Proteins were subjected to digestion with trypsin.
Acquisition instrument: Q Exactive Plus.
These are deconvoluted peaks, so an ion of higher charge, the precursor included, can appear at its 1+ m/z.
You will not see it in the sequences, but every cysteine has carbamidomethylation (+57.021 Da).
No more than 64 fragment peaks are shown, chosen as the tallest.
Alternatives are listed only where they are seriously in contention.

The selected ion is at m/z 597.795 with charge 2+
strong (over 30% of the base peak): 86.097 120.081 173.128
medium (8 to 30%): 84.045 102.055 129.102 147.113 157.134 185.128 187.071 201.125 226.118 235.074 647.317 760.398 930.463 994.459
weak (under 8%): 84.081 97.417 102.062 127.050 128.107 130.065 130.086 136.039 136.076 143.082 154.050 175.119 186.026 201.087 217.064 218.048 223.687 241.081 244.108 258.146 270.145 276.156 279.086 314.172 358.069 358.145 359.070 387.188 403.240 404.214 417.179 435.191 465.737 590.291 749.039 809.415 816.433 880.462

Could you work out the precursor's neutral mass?
Result 1193.575 Da; calc: (m/z − 1.00728) × 2.

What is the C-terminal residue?
Lysine (K)

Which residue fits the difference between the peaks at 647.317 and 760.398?
The interval measures 113.081 and matches leucine or isoleucine (L/I), residue mass 113.084.

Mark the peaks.
84.045 -> imm E-H2O | 84.081 -> imm K-NH3 | 86.097 -> imm L/I | 102.055 -> imm E | 129.102 -> y1-H2O | 130.086 -> y1-NH3 | 147.113 -> y1 | 173.128 -> a2 | 201.125 -> b2 | 217.064 -> int. SM(+15.99)-H2O | 235.074 -> int. SM(+15.99) | 244.108 -> int. GW | 258.146 -> y2-H2O | 270.145 -> b3-H2O | 276.156 -> y2 | 387.188 -> y3-NH3 | 404.214 -> y3 | 417.179 -> b4-H2O | 435.191 -> b4 | 590.291 -> y4 | 647.317 -> y5 | 760.398 -> y6 | 930.463 -> y8-CH4SO | 994.459 -> y8

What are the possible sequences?
#1 SISM(+15.99)IGWQEK 99%

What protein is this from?
Copper-containing nitrite reductase (NVIE_019250, A0A060HHW1), residues 319 to 328.

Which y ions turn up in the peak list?
y1, y2, y3, y4, y5, y6 and y8.

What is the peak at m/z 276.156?
m/z 276.156 represents y2, namely the last 2 residues (EK), charge 1+.